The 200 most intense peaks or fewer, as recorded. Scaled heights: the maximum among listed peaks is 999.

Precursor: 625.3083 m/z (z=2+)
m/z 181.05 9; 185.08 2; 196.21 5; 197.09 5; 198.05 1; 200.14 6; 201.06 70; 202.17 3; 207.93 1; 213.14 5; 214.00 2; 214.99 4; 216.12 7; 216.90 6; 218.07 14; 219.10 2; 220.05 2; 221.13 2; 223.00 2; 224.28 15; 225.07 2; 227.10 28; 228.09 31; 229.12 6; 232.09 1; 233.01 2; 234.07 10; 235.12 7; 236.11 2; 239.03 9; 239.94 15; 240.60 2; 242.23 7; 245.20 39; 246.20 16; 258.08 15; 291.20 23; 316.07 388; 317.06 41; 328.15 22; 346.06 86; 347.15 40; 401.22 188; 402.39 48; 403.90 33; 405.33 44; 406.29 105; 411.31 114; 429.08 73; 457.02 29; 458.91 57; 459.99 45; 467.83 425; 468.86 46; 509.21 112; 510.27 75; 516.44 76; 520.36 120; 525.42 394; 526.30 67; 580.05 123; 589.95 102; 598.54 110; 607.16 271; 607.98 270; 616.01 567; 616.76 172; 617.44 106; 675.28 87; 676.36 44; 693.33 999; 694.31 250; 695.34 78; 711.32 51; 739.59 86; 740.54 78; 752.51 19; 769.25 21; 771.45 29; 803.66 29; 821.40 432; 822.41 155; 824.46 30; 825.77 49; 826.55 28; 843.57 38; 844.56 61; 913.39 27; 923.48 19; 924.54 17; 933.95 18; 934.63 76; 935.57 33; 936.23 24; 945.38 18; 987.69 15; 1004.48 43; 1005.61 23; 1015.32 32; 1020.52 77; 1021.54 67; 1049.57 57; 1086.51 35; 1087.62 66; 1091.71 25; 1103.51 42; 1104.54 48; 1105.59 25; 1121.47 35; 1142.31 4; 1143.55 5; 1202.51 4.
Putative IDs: {"AEDIKGTEC[Carbamidomethyl]VK": "99%"}
Modifications: carbamidomethylation on C9 | Chemical formula: C51H88N14O20S | Theoretical neutral mass: 1248.6020 Da | Share of listed intensity explained: 58% | Bonds covered: 8 of 10 | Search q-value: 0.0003 | Protein: Zinc finger RNA-binding protein (ZFR, Q96KR1) | Position in protein: 517-527 | Protein's organism: Homo sapiens | Residues the ladder does not order: G6-E8
Fragment assignments:
ion	m/z
y6	693.33
prec-18^2	616.01
y7	821.40
y8^2	467.83
y9^2	525.42
b3	316.07
y6 13C	694.31
a4	401.22
y7 13C	822.41
b4-18 or y7^2	411.31
y3	406.29
y10^2	589.95
y6-18	675.28
y8	934.63
b4	429.08
b2	201.06
b8	844.56
y9	1049.57
b9	1004.48
b10	1103.51
b10-17	1086.51
y8 13C	935.57
y2-18	228.09
b9 13C	1005.61

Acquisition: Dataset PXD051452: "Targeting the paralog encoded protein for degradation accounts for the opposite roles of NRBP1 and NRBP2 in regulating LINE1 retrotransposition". The sample is from Homo sapiens. Experimental condition: strain: MCF-7; material: cells; extract: immunoprecipitate, in-gel trypsin digest. The digestion used trypsin. MS2 resolution: low (0.5 m/z tolerance).